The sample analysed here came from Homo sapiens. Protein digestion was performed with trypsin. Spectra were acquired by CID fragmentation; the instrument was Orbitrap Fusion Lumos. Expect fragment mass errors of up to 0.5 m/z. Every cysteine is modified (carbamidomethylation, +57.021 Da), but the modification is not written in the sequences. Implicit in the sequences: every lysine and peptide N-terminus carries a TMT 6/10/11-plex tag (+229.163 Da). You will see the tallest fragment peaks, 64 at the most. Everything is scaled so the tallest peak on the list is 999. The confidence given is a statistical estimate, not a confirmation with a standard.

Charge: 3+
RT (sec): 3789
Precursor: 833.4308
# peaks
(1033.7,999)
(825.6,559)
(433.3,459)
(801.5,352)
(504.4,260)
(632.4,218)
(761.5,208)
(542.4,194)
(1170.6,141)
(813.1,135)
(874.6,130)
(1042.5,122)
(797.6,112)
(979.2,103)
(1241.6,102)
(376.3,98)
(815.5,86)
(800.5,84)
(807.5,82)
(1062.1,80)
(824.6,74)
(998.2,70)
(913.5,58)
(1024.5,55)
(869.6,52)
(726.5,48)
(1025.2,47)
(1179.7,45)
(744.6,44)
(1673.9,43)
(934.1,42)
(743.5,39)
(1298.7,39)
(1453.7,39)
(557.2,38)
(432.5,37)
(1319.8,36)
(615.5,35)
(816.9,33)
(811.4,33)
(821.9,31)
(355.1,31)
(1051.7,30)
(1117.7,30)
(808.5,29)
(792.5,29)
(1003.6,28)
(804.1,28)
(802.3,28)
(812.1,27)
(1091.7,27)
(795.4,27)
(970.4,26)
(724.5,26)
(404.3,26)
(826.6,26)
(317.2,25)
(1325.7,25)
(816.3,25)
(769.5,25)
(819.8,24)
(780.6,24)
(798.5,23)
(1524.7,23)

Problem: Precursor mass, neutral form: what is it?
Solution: The m/z less the proton mass (1.00728), all multiplied by 3, is 2497.271 Da.

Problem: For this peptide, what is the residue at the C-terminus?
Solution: It is lysine (K).

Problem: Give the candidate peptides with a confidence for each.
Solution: SPQPSVPEQSDNELEQAGK - almost certain, 99%

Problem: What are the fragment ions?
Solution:
- 317.2: b1
- 376.3: y1
- 433.3: y2
- 504.4: y3
- 542.4: b3
- 615.5: y4-NH3
- 632.4: y4
- 724.5: y11 2+
- 726.5: b5
- 743.5: y5-H2O
- 761.5: y5
- 797.6: a6
- 807.5: b6-H2O
- 813.1: b13 2+
- 825.6: b6
- 826.6: b6 13C
- 869.6: b14 2+
- 874.6: y6
- 934.1: b15 2+
- 979.2: y16 2+
- 998.2: b16 2+
- 1003.6: y7
- 1024.5: b17-H2O 2+
- 1033.7: b17 2+
- 1051.7: b8
- 1062.1: b18 2+
- 1091.7: y18 2+
- 1117.7: y8
- 1179.7: b9
- 1319.8: y10
- 1673.9: y13

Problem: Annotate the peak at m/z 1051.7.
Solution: That peak, m/z 1051.7, is b8: the first 8 residues (SPQPSVPE), charge 1+.

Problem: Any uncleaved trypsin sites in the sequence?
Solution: The peptide contains none.

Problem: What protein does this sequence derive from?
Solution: N-acetyltransferase ESCO1 (ESCO1, Q5FWF5), residues 279 to 297.

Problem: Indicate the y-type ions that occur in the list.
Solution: y1, y2, y3, y4, y5, y6, y7, y8, y10, y11, y13, y16 and y18.